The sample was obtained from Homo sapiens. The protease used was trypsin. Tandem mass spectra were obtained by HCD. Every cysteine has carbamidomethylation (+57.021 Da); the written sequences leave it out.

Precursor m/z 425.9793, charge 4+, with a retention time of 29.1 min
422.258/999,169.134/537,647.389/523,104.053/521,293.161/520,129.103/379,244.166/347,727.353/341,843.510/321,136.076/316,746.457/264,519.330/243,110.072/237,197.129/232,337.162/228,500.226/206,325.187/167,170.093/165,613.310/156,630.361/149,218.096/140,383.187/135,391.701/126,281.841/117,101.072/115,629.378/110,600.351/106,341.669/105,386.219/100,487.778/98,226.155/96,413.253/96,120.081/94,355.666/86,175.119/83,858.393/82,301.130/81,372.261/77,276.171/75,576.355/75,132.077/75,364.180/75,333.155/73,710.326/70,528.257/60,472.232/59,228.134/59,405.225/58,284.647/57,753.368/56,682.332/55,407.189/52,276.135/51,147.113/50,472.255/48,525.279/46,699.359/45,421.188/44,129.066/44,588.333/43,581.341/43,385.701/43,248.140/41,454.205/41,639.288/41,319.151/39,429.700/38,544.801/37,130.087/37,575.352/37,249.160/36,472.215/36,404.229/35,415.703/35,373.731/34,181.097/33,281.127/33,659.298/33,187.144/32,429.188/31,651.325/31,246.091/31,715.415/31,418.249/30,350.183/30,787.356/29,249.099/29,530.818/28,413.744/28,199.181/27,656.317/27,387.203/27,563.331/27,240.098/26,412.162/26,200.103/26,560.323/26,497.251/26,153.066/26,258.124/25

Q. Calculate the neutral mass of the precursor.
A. M = (m/z − 1.00728) × 4 = 1699.888 Da.

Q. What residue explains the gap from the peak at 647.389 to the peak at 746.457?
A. The observed gap, 99.068, agrees with the residue mass of valine (V), 99.068.

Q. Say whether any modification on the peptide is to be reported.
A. No modifications to list.

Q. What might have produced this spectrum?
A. AQHYINMPVQFKPK (prob. 0.99)

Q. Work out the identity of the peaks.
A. imm Q at 101.07, imm M at 104.05, imm H at 110.07, imm F at 120.08, y1-H2O at 129.10, y1-NH3 at 130.09, imm Y at 136.08, y1 at 147.11, int. PV-CO at 169.13, int. PV at 197.13, b2 at 200.10, int. NM-CO at 218.10, y2-H2O at 226.16, int. IN at 228.13, y2 at 244.17, int. NM at 246.09, int. QF-CO at 248.14, int. QF at 276.14, int. FK at 276.17, y7+++ at 281.84, int. HY at 301.13, b3-H2O at 319.15, int. PVQ at 325.19, b3 at 337.16, b6-NH3++ at 355.67, b6++ at 364.18, y3 at 372.26, y6++ at 373.73, int. QFK at 404.23, y7-NH3++ at 413.74, b7-NH3++ at 421.19, y7++ at 422.26, int. QHY at 429.19, b7++ at 429.70, a4 at 472.23, int. PVQF at 472.26, y8++ at 487.78, b4 at 500.23, y4 at 519.33, int. HYIN at 528.26, y9++ at 544.80, int. PVQFK at 600.35, b5 at 613.31, y5-NH3 at 630.36, y5 at 647.39, b11-H2O++ at 656.32, a6 at 699.36, b6-NH3 at 710.33, b6 at 727.35, y6 at 746.46, y7 at 843.51, b7 at 858.39

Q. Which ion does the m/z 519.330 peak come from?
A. Peak m/z 519.330 -> y4: the last 4 residues (FKPK), charge 1+.

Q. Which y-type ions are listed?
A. y1, y2, y3, y4, y5, y6, y7, y8 and y9.

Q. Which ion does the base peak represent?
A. Peak m/z 422.258 -> y7++: the last 7 residues (PVQFKPK), charge 2+.